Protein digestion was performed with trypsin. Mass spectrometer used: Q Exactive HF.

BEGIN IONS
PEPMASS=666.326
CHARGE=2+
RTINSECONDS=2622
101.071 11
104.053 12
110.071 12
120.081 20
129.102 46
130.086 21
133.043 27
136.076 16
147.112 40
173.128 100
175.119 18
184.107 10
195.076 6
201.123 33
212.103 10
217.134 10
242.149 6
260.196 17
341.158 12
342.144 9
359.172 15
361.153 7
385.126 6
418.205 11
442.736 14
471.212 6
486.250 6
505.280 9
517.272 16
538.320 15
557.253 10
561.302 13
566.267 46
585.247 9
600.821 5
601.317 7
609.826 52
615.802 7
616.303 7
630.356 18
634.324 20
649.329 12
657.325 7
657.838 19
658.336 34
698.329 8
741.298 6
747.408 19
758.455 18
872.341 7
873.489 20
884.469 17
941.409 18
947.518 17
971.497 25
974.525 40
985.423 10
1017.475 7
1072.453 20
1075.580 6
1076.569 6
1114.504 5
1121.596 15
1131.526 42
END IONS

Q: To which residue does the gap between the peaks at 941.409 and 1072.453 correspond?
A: Here the gap is 131.044, a match for methionine (M) with its residue mass of 131.040.

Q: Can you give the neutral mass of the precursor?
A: 1330.637 Da, from (m/z − 1.00728) × 2.

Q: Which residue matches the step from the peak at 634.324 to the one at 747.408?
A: The residue matching the gap of 113.084 is leucine or isoleucine (L/I), residue mass 113.084.

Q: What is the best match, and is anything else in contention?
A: TVC[Carbamidomethyl]SHIENMLK
Confidence: 99%

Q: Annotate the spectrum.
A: 104.05 [immonium M]; 110.07 [immonium H]; 129.10 [y1-18]; 130.09 [y1-17]; 133.04 [immonium C(cam)]; 147.11 [y1]; 173.13 [a2]; 201.12 [b2]; 260.20 [y2]; 361.15 [b3]; 385.13 [internal-C[Carbamidomethyl]SH]; 442.74 [y7^2+]; 471.21 [b8^2+]; 486.25 [y8^2+]; 505.28 [y4]; 557.25 [a5]; 566.27 [y9^2+]; 585.25 [b5]; 615.80 [y10^2+]; 616.30 [y10^2+ 13C]; 634.32 [y5]; 657.33 [p-18^2+]; 698.33 [b6]; 747.41 [y6]; 884.47 [y7]; 941.41 [b8]; 971.50 [y8]; 1072.45 [b9]; 1114.50 [y9-17]; 1131.53 [y9]
Likely interfering peptide: NPFTDKLVNER (2+, m/z 666.85): 175.12 [y1]; 212.10 [b2]; 359.17 [b3]; 418.21 [y3]; 517.27 [y4]; 630.36 [y5]; 758.46 [y6]; 974.53 [y8]; 1121.60 [y9]